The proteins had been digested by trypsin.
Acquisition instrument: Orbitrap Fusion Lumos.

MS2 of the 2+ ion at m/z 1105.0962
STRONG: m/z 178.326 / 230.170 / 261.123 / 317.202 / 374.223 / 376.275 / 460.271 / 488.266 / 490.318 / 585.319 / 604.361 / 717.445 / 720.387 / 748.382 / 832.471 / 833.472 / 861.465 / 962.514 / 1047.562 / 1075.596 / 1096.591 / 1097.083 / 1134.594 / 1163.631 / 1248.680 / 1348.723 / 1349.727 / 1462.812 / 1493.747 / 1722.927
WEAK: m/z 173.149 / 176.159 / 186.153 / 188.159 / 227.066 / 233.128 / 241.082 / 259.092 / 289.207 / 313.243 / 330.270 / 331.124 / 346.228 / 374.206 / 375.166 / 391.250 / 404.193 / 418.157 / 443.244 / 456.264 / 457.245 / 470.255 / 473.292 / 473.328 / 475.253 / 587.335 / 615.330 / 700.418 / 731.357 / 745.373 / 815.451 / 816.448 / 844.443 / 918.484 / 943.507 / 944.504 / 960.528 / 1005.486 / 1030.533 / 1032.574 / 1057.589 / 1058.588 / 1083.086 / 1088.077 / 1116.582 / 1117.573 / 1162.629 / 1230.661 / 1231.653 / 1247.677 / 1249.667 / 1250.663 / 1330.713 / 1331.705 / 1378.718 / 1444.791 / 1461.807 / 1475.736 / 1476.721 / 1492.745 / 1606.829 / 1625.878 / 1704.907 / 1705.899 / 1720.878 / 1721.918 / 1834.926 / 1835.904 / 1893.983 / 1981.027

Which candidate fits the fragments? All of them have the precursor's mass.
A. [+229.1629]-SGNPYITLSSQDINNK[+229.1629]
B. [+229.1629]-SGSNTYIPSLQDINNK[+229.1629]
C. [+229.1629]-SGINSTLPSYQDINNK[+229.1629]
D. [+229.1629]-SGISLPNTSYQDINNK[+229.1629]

A, sequence [+229.1629]-SGNPYITLSSQDINNK[+229.1629]. Looking at matched b and y ions, we get 24 for A, 11 for B, 11 for C and 11 for D.

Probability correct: 0.99
What each peak is: 230.170 (whole tag) | 233.128 (int. PY-CO) | 261.123 (int. PY) | 289.207 (a1) | 317.202 (b1) | 331.124 (int. SQD) | 346.228 (a2) | 374.206 (int. PYI) | 374.223 (b2) | 375.166 (int. NPY) | 376.275 (y1) | 418.157 (int. SSQD) | 460.271 (a3) | 470.255 (b3-H2O) | 473.292 (y2-NH3) | 475.253 (int. PYIT) | 488.266 (b3) | 490.318 (y2) | 585.319 (b4) | 587.335 (y3-NH3) | 604.361 (y3) | 700.418 (y4-NH3) | 717.445 (y4) | 720.387 (a5) | 731.357 (b5-NH3) | 748.382 (b5) | 815.451 (y5-NH3) | 832.471 (y5) | 833.472 (a6) | 844.443 (b6-NH3) | 861.465 (b6) | 918.484 (y14++) | 943.507 (y6-NH3) | 944.504 (b7-H2O) | 960.528 (y6) | 962.514 (b7) | 1030.533 (y7-NH3) | 1047.562 (y7) | 1057.589 (b8-H2O) | 1075.596 (b8) | 1096.591 (precursor-NH3++) | 1116.582 (y8-H2O) | 1117.573 (y8-NH3) | 1134.594 (y8) | 1162.629 (b9) | 1163.631 (b9 13C) | 1230.661 (y9-NH3) | 1231.653 (b10-H2O) | 1247.677 (y9) | 1248.680 (y9 13C) | 1249.667 (b10) | 1250.663 (b10 13C) | 1330.713 (y10-H2O) | 1331.705 (y10-NH3) | 1348.723 (y10) | 1349.727 (y10 13C) | 1444.791 (y11-NH3) | 1461.807 (y11) | 1462.812 (y11 13C) | 1492.745 (b12) | 1493.747 (b12 13C) | 1704.907 (y13-NH3) | 1705.899 (y13-NH3 13C) | 1721.918 (y13)